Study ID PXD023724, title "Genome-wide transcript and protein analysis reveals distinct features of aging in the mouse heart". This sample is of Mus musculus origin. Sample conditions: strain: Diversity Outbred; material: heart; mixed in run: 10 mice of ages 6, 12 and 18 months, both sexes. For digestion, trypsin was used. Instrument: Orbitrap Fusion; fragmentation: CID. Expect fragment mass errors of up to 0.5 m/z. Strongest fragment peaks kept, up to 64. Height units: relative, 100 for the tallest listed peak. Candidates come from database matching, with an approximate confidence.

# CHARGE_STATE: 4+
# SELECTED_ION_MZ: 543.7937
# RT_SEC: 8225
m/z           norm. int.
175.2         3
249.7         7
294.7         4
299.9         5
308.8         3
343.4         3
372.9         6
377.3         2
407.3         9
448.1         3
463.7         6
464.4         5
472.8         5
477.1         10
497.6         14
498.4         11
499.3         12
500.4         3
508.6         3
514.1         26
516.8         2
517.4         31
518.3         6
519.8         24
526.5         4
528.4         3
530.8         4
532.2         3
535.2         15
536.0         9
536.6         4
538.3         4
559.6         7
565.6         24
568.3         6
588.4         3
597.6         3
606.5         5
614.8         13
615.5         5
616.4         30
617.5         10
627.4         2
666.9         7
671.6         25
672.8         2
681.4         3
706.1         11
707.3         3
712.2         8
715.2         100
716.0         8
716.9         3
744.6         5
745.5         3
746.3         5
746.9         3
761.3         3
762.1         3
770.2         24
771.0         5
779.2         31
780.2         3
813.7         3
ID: (+229.16)-ISSVQSIVPALEIANAHR with a calcium ion in place of two protons (+37.947 Da); the site is not settled (very likely, 90%)
Interpreted peaks: 175.2 y1+ +R | 568.3 y5+ | 681.4 y6+ +I | 565.6 y10++ | 614.8 y11++ +V | 671.6 y12++ +I | 715.2 y13++ +S | 477.1 y13+++ | 779.2 y14++ +Q | 519.8 y14+++ | 343.4 b1+ +(+229.16)-I | 517.4 b3+ +SS | 616.4 b4+ +V | 744.6 b5+ +Q | 706.1 y13-H2O++ | 770.2 y14-H2O++ | 499.3 b3-H2O+ | 500.4 b3-H2O+ 13C | 518.3 b3+ 13C | 617.5 b4+ 13C | 745.5 b5+ 13C